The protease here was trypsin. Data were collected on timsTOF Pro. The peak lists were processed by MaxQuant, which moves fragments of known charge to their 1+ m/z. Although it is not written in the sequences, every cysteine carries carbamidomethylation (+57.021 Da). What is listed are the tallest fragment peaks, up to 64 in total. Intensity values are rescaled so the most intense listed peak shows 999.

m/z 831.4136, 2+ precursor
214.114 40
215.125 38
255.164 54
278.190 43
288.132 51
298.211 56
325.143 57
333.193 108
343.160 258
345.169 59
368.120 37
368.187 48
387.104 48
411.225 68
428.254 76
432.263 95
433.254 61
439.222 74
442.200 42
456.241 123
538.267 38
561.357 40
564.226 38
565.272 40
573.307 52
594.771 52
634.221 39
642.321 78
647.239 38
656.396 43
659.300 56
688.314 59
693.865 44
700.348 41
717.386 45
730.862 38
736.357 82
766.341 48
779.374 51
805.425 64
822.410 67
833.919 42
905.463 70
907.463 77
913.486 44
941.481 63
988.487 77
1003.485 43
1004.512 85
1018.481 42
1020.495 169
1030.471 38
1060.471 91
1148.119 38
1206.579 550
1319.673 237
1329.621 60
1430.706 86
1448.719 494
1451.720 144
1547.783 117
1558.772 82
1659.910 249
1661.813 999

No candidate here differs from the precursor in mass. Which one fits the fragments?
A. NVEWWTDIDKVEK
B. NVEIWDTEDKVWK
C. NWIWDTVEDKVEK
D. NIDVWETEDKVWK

Selected: B, NVEIWDTEDKVWK.

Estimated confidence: 99%
Annotated peaks: {"333.193": "y2", "343.160": "b3", "432.263": "y3", "439.222": "b4-NH3", "456.241": "b4", "642.321": "b5", "822.410": "precursor-H2O(2+)", "905.463": "y7", "1003.485": "y8-NH3", "1020.495": "y8", "1206.579": "y9", "1319.673": "y10", "1329.621": "b11", "1430.706": "y11-H2O", "1448.719": "y11", "1547.783": "y12", "1661.813": "precursor"}